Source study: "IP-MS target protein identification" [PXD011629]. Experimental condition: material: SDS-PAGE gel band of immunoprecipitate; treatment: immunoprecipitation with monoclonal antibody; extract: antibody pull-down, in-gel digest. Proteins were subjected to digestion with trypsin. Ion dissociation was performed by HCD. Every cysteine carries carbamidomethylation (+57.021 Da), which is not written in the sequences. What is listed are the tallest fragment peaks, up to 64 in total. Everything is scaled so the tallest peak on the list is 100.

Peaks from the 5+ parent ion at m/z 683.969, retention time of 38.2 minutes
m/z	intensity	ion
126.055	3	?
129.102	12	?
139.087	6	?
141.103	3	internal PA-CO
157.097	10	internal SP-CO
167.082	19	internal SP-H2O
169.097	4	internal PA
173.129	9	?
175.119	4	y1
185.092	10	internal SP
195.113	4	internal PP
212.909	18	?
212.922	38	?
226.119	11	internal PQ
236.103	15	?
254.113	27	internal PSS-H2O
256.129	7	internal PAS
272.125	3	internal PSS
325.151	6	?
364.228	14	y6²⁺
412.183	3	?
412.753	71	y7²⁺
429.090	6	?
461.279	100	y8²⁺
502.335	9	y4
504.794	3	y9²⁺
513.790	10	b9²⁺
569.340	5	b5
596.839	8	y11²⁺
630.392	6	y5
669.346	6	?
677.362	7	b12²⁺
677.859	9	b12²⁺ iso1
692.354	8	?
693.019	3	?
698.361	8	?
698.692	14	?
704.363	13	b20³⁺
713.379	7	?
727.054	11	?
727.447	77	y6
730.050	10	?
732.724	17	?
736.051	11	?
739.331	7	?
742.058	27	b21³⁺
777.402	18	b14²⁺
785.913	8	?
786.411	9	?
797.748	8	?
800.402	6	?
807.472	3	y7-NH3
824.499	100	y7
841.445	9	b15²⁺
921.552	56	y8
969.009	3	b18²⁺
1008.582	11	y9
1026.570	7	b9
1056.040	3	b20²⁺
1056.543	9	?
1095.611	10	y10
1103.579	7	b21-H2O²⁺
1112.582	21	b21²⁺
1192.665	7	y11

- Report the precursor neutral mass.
  3414.809 Da. Working: subtract the proton mass 1.00728 from the m/z, then multiply by 5.

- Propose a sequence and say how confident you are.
  LREGLKNQSPTEAEKPASSSLPSSPPPQLLTR - 99%

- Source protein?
  Nuclear pore complex protein Nup88 (NUP88, Q99567, Homo sapiens), residues 27 to 58.

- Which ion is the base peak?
  m/z 461.279 is labelled y8²⁺, which refers to the last 8 residues (PPPQLLTR), charge 2+.

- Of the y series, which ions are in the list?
  y1, y4, y5, y6, y7, y8, y9, y10 and y11.

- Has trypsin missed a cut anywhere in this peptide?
  2 (after R2 and K6).